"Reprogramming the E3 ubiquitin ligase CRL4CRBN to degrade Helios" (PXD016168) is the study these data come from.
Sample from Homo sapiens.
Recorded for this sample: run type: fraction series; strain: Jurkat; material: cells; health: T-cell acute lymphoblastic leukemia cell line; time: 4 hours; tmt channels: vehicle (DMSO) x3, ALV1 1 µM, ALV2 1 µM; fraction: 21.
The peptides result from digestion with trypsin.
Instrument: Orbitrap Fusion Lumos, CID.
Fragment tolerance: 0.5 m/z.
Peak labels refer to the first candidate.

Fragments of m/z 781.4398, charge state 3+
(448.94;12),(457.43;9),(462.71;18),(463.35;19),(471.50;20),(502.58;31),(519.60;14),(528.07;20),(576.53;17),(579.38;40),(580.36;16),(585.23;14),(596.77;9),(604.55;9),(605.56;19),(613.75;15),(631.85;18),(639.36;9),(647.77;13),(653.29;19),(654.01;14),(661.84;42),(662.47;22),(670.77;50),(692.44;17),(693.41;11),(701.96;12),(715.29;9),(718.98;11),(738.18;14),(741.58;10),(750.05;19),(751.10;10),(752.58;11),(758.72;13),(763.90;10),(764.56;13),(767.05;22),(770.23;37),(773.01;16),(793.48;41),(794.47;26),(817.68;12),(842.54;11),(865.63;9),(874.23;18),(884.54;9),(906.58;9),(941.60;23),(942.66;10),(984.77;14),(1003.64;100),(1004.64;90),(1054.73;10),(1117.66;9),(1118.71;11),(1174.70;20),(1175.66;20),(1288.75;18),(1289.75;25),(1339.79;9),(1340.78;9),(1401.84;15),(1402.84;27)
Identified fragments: b7++ 471.50, y8++ 502.58, b8++ 528.07, y4+ 579.38, y4+ isotope 580.36, b9++ 585.23, b10-H2O++ 604.55, b10++ 613.75, b11++ 670.77, y5+ 692.44, b12++ 718.98, y6+ 793.48, y6+ isotope 794.47, b6+ 842.54, y7+ 906.58, b7+ 941.60, b7+ isotope 942.66, y8+ 1003.64, b8+ 1054.73, y9+ 1117.66, y10+ 1174.70, y11+ 1288.75, b11+ 1339.79, b11+ isotope 1340.78, y12+ 1401.84
Top hit: AENGK[TMT6plex]LVINGNPITIFQER 99%
Molecular formula: C101[13C]4H173N28[15N]O31 | Calculated mass: 2341.2957 Da | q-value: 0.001 | Measured neutral mass: 2341.298 Da | Order taken from the database: A1-L6, F16-R19